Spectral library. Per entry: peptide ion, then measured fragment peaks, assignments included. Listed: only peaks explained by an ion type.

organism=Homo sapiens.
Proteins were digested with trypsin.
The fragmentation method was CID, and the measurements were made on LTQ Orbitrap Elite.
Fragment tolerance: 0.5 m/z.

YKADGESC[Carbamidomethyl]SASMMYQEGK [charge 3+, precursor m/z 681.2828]
[461.20, 191] <y4 or b4-NH3>
[478.19, 105] <b4>
[499.69, 161] <b9^2>
[526.21, 155] <b10-H2O^2>
[535.31, 193] <b5>
[566.39, 134] <y10^2>
[569.71, 115] <b11-H2O^2>
[624.19, 781] <y5>
[625.32, 134] <y5 iso1>
[635.52, 235] <b12-H2O^2>
[710.03, 163] <b13^2>
[737.39, 128] <y6-H2O>
[755.34, 999] <y6>
[756.31, 401] <y6 iso1>
[791.44, 291] <b14^2>
[831.53, 163] <y15-H2O^2>
[855.67, 149] <b15^2>
[883.37, 95] <a8>
[886.47, 162] <y7>
[919.99, 424] <b16^2>
[948.44, 91] <b17^2>
[973.48, 430] <y8>
[974.52, 295] <y8 iso1>
[1069.50, 106] <b10>
Estimated confidence: 99%